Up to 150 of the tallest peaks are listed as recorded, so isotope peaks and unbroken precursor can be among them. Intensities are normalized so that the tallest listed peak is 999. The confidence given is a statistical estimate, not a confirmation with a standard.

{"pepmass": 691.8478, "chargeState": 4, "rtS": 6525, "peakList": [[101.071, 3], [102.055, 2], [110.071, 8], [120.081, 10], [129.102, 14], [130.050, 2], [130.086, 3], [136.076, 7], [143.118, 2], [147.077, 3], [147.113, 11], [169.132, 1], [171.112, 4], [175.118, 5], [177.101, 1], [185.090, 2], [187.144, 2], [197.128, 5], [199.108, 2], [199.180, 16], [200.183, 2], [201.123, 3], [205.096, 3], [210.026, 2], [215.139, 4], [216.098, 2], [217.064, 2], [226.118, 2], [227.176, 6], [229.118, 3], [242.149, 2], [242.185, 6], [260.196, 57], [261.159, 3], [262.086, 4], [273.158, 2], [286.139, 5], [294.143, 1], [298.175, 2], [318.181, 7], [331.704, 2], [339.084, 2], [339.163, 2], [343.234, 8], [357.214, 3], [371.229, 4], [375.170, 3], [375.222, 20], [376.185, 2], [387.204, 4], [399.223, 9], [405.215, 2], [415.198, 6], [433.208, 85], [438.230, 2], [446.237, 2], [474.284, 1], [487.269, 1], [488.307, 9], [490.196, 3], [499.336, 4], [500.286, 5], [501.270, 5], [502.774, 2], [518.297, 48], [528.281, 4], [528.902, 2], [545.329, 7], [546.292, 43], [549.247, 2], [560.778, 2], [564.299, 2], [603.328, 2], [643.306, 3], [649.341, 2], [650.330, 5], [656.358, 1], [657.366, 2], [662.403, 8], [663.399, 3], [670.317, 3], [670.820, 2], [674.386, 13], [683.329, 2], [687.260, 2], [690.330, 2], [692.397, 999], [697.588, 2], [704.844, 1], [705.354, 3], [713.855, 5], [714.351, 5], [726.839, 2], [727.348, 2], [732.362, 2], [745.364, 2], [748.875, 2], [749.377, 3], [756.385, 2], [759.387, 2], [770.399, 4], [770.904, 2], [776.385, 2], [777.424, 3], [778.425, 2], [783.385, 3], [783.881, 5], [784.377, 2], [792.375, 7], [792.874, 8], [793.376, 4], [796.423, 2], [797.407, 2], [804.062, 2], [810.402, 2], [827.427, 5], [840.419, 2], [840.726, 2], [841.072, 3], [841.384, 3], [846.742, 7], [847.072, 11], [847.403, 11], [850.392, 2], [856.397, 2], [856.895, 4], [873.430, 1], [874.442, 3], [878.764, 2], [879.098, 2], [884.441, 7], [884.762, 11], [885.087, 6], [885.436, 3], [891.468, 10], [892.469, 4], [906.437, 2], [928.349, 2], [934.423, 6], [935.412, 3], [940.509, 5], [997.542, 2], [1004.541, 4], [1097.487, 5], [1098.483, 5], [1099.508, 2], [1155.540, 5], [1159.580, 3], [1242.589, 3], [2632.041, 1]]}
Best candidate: ILEDRLEALGFQHSC[+47.9847]INDYRPVK
Assignment confidence: highly likely
Calculated mass: 2763.3650 Da
Mass error: -1.1 ppm
Share of listed intensity explained: 14%
Protein match: ADP-ribosyl cyclase/cyclic ADP-ribose hydrolase 2 (Bst1, Q64277)
Position in protein: 238-260
Order taken from the database: E3-A8, G10-H13, P21-V22
Explained peaks: 101.071 = imm(Q) | 102.055 = imm(E) | 110.071 = imm(H) | 120.081 = imm(F) | 129.102 = y1-H2O | 130.086 = y1-NH3 | 136.076 = imm(Y) | 147.113 = y1 | 199.180 = a2 | 200.183 = a2 isotope | 227.176 = b2 | 242.149 = int(ALG) | 318.181 = int(LGF) | 331.704 = y5++ | 343.234 = y3 | 446.237 = y7++ | 499.336 = y4 | 502.774 = y8++ | 518.297 = b9-H2O++ | 662.403 = y5 | 777.424 = y6 | 778.425 = y6 isotope | 796.423 = b14-H2O++ | 846.742 = y21+++ | 847.072 = y21+++ isotope | 847.403 = y21+++ 2nd isotope | 856.397 = y14++ | 856.895 = y14++ isotope | 873.430 = b22+++ | 874.442 = y7-NH3 | 884.441 = y22+++ | 891.468 = y7 | 892.469 = y7 isotope | 940.509 = b8 | 1155.540 = y9 | 1242.589 = y10

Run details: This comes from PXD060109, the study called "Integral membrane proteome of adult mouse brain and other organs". The sample under study is from Mus musculus. Conditions of this sample: genotype: wild type; material: intestine; extract: integral membrane fraction (carbonate-extracted); time: adult. Enzyme used for proteolysis: trypsin.